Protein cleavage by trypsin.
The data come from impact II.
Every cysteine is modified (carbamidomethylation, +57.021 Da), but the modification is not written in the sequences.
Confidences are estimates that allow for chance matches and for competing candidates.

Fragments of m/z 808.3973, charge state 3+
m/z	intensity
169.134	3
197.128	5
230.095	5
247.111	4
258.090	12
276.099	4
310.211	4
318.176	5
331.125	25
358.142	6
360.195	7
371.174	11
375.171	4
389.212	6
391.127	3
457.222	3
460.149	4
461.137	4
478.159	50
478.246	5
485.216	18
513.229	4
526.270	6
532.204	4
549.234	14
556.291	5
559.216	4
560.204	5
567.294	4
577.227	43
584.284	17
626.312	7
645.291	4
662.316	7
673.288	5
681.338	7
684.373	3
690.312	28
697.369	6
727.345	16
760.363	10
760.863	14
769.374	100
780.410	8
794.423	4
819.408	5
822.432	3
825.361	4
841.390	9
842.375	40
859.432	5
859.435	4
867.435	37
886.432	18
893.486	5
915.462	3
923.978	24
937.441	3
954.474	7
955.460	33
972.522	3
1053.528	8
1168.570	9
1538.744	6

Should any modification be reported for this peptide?
Yes. To report: oxidation on M4.

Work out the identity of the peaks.
318.176 y3 +GNK, 389.212 y4 +A, 526.270 y5 +H, 727.345 y8 +GGS, 841.390 y9 +N, 954.474 y10 +I, 1053.528 y11 +V, 769.374 y15²⁺, 867.435 y17²⁺ +PV, 923.978 y18²⁺ +L, 1168.570 y22²⁺, 331.125 b3 +SDQ, 478.159 b4 +M[Oxidation], 577.227 b5 +V, 690.312 b6 +L, 886.432 b8 +PV, 937.441 y10-NH3, 760.363 y15-H2O²⁺, 760.863 y15-NH3²⁺, 915.462 y18-NH3²⁺, 460.149 b4-H2O, 461.137 b4-NH3, 513.229 b5-CH4SO, 559.216 b5-H2O, 560.204 b5-NH3, 626.312 b6-CH4SO, 673.288 b6-NH3, 822.432 b8-CH4SO, 549.234 a5, 662.316 a6, 169.134 int(PV-CO), 197.128 int(PV), 230.095 int(PC-CO), 247.111 int(M[Oxidation]V), 258.090 int(PC), 276.099 int(QM[Oxidation]), 310.211 int(VLP), 360.195 int(M[Oxidation]VL), 371.174 int(PCL), 375.171 int(QM[Oxidation]V), 391.127 int(DQM[Oxidation]), 485.216 int(PCLN), 567.294 int(PVPCL), 584.284 int(PCLNV), 681.338 int(PVPCLN), 697.369 int(PCLNVI)

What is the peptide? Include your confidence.
SDQM[Oxidation]VLPVPCLNVINGGSHAGNK, probability 99%

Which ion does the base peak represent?
It is y15²⁺ at m/z 769.374: the last 15 residues (PCLNVINGGSHAGNK), charge 2+.

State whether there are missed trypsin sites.
None were missed.